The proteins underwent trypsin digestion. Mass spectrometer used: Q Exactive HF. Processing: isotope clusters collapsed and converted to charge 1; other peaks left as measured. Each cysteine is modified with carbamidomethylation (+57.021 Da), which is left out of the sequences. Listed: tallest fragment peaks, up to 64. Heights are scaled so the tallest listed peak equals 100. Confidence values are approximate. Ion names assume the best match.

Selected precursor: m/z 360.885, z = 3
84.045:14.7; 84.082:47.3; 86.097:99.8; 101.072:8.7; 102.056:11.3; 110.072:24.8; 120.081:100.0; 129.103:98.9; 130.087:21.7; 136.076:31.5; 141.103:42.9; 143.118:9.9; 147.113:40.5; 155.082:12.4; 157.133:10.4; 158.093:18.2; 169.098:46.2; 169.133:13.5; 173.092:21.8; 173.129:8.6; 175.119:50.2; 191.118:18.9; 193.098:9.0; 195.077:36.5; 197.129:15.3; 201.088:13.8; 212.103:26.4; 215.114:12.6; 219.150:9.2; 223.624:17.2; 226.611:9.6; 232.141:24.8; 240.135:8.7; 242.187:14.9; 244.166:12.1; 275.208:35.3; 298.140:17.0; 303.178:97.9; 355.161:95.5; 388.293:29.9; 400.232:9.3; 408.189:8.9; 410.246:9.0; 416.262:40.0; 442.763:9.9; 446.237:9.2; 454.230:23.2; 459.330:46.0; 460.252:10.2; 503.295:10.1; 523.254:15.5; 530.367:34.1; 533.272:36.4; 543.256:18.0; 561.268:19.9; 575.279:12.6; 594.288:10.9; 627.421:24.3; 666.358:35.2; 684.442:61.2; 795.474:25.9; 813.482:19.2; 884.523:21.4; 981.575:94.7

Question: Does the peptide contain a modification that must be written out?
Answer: No, nothing to report.

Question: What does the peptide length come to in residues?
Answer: Number of residues: 11.

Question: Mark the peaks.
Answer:
147.11  y(1) +K
275.21  y(2) +K
388.29  y(3) +L
459.33  y(4) +A
530.37  y(5) +A
627.42  y(6) +P
684.44  y(7) +G
813.48  y(8) +E
884.52  y(9) +A
442.76  y(9)²⁺
981.58  y(10) +P
197.13  b(2) +VP
454.23  b(5) +AEG
129.10  y(1)-H2O
130.09  y(1)-NH3
795.47  y(8)-H2O
533.27  b(6)-H2O
169.13  a(2)
240.14  internal PAA
298.14  internal PAE
355.16  internal PAEG
523.25  internal PAEGPA
84.05  imm E-H2O
84.08  imm K-NH3
86.10  imm L/I
102.06  imm E

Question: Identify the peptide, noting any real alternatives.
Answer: VPAEGPAALKK
How sure: 99%

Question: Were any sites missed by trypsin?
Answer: 1 (after K10).

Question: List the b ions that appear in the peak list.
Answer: b2 and b5.

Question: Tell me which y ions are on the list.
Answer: y1, y2, y3, y4, y5, y6, y7, y8, y9 and y10.

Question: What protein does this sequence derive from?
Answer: 3-deoxy-7-phosphoheptulonate synthase (BJF96_g9686, A0AA45AHT3), residues 404 to 414; it is shared, with other genes numbering 1.